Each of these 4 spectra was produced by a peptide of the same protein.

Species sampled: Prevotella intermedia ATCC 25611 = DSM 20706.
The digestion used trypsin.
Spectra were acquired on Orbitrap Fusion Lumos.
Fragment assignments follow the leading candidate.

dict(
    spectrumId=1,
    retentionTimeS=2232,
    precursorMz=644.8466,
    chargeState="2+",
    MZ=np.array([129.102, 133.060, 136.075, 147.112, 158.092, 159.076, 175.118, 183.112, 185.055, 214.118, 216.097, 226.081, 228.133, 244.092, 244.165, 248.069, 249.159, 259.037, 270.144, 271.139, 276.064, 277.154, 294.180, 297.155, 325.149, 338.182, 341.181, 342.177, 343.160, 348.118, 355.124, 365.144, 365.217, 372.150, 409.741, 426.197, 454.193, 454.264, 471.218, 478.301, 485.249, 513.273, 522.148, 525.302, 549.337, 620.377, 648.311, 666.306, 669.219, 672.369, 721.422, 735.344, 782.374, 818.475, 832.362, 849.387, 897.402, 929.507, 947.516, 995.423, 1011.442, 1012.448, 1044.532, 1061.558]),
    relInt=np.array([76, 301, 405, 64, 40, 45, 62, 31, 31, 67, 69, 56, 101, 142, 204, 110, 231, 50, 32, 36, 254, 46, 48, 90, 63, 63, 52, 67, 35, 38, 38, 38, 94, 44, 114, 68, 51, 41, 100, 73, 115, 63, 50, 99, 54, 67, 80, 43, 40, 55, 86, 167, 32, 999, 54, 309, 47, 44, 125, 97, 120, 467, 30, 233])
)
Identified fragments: 147.112 (y1 +K), 294.180 (y2 +F), 365.217 (y3 +A), 478.301 (y4 +L), 549.337 (y5 +A), 620.377 (y6 +A), 721.422 (y7 +T), 818.475 (y8 +P), 409.741 (y8 2+), 947.516 (y9 +E), 1061.558 (y10 +N), 228.133 (b3 +AGV), 342.177 (b4 +N), 471.218 (b5 +E), 129.102 (y1-H2O), 277.154 (y2-NH3), 929.507 (y9-H2O), 1044.532 (y10-NH3), 325.149 (b4-NH3), 454.193 (b5-NH3), 270.144 (int PTA), 271.139 (int GVN), 341.181 (int PTAA), 343.160 (int VNE), 454.264 (int PTAAL), 525.302 (int PTAALA)
Best match: AGVNEPTAALAFK
ID confidence: high
Probable second peptide in the scan: DC[Carbamidomethyl]YNSYFYR, charge 2, m/z 644.26; its peaks: 175.118 (y1), 276.064 (b2), 338.182 (y2), 485.249 (y3), 648.311 (y4), 735.344 (y5), 849.387 (y6), 1012.448 (y7)

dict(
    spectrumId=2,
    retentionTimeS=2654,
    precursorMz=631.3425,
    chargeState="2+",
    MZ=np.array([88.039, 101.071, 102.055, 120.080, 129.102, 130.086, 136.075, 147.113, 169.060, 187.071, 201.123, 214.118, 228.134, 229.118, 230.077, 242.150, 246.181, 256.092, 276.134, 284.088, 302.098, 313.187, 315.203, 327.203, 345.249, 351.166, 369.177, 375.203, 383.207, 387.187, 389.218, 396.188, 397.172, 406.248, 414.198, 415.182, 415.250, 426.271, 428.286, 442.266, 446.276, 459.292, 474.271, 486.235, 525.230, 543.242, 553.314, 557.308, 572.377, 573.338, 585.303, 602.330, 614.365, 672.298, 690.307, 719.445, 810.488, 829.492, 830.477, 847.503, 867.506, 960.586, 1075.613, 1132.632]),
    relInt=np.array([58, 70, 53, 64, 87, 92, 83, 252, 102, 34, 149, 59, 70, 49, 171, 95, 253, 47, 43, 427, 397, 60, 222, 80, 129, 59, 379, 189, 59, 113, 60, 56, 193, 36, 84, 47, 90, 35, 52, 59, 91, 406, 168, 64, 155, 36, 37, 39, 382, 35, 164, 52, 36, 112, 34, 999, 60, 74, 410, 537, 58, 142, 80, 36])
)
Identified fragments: 147.113 (y1 +K), 246.181 (y2 +V), 345.249 (y3 +V), 459.292 (y4 +N), 572.377 (y5 +I), 719.445 (y6 +F), 847.503 (y7 +Q), 960.586 (y8 +L), 1075.613 (y9 +D), 1132.632 (y10 +G), 187.071 (b2 +EG), 302.098 (b3 +D), 415.182 (b4 +L), 543.242 (b5 +Q), 690.307 (b6 +F), 129.102 (y1-H2O), 130.086 (y1-NH3), 442.266 (y4-NH3), 830.477 (y7-NH3), 169.060 (b2-H2O), 284.088 (b3-H2O), 397.172 (b4-H2O), 525.230 (b5-H2O), 672.298 (b6-H2O), 102.055 (a1), 387.187 (a4), 201.123 (int DL-CO), 214.118 (int NV), 228.134 (int IN), 229.118 (int DL), 242.150 (int LQ), 276.134 (int QF), 313.187 (int NVV), 327.203 (int INV), 375.203 (int FIN), 389.218 (int LQF), 414.198 (int GDLQ), 426.271 (int INVV), 474.271 (int FINV), 88.039 (immonium D), 101.071 (immonium Q), 120.080 (immonium F)
Best match: EGDLQFINVVK
ID confidence: high
Probable second peptide in the scan: DNYGPVWIPAK, charge 2, m/z 630.32; its peaks: 230.077 (b2), 315.203 (y3), 428.286 (y4), 614.365 (y5), 810.488 (y7), 867.506 (y8)

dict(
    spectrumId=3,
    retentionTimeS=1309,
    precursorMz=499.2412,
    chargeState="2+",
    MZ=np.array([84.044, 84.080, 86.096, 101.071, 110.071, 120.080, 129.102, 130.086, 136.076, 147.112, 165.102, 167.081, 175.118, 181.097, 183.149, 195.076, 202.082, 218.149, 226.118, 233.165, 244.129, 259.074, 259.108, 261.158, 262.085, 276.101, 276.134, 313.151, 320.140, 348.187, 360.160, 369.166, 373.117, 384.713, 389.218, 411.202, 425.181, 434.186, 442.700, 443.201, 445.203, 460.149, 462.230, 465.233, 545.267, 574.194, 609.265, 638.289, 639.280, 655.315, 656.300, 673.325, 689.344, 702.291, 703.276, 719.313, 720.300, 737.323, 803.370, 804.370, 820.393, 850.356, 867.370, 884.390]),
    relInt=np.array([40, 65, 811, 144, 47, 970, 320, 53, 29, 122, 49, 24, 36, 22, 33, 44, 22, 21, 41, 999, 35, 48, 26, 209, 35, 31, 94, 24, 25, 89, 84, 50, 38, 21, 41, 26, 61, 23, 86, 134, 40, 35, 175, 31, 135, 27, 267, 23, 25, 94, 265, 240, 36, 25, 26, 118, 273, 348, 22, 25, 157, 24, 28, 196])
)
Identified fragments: 147.112 (y1 +K), 348.187 (y3 +SN), 462.230 (y4 +N), 609.265 (y5 +M[Oxidation]), 369.166 (y6 2+ +Q), 884.390 (y7 +F), 442.700 (y7 2+), 261.158 (b2 +LF), 389.218 (b3 +Q), 737.323 (b6 +M[Oxidation]NS), 129.102 (y1-H2O), 130.086 (y1-NH3), 244.129 (y2-NH3), 445.203 (y4-NH3), 545.267 (y5-CH4SO), 673.325 (y6-CH4SO), 360.160 (y6-H2O 2+), 820.393 (y7-CH4SO), 867.370 (y7-NH3), 434.186 (y7-NH3 2+), 719.313 (b6-H2O), 720.300 (b6-NH3), 233.165 (a2), 202.082 (int NS), 262.085 (int M[Oxidation]N), 276.101 (int QM[Oxidation]), 276.134 (int FQ), 84.044 (immonium Q-NH3), 84.080 (immonium K-NH3), 86.096 (immonium L/I), 101.071 (immonium Q), 120.080 (immonium F)
Best match: LFQM[Oxidation]NSNK
ID confidence: high

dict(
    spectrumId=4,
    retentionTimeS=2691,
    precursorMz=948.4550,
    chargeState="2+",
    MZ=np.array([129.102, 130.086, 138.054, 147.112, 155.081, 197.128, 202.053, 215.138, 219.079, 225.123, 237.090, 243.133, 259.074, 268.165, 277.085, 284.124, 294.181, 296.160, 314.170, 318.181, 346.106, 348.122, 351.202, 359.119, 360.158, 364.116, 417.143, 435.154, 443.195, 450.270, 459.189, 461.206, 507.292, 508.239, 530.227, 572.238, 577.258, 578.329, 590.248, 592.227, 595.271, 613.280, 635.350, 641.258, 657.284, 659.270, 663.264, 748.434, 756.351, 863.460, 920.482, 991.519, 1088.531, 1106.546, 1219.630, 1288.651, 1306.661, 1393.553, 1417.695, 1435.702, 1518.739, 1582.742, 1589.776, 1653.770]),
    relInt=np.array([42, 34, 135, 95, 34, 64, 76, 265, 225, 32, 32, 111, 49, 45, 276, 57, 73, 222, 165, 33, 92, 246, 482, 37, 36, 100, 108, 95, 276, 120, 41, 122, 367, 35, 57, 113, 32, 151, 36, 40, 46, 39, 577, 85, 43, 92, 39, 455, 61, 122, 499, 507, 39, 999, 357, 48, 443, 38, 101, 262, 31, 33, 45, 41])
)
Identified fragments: 147.112 (y1 +K), 294.181 (y2 +F), 351.202 (y3 +G), 450.270 (y4 +V), 507.292 (y5 +G), 578.329 (y6 +A), 635.350 (y7 +G), 748.434 (y8 +I), 863.460 (y9 +D), 920.482 (y10 +G), 991.519 (y11 +A), 1106.546 (y12 +D), 1219.630 (y13 +I), 1306.661 (y14 +S), 1435.702 (y15 +E), 1582.742 (y16 +M[Oxidation]), 1653.770 (y17 +A), 243.133 (b2 +EI), 314.170 (b3 +A), 461.206 (b4 +M[Oxidation]), 590.248 (b5 +E), 129.102 (y1-H2O), 130.086 (y1-NH3), 1088.531 (y12-H2O), 1288.651 (y14-H2O), 1417.695 (y15-H2O), 1518.739 (y16-CH4SO), 1589.776 (y17-CH4SO), 225.123 (b2-H2O), 296.160 (b3-H2O), 443.195 (b4-H2O), 572.238 (b5-H2O), 613.280 (b6-CH4SO), 659.270 (b6-H2O), 215.138 (a2), 219.079 (int AM[Oxidation]), 259.074 (int M[Oxidation]E-H2O), 277.085 (int M[Oxidation]E), 346.106 (int M[Oxidation]ES-H2O), 348.122 (int AM[Oxidation]E), 359.119 (int DAGD), 364.116 (int M[Oxidation]ES), 435.154 (int AM[Oxidation]ES)
Best match: EIAM[Oxidation]ESIDAGDIGAGVGFK
ID confidence: high

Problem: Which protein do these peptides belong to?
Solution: Elongation factor G (fusA, A0A0S3UJJ2).

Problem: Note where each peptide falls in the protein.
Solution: AGVNEPTAALAFK (306-318), LFQMNSNK (358-365), EIAMESIDAGDIGAGVGFK (366-384), EGDLQFINVVK (525-535).

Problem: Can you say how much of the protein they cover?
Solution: They cover 51 of 705 residues (7%).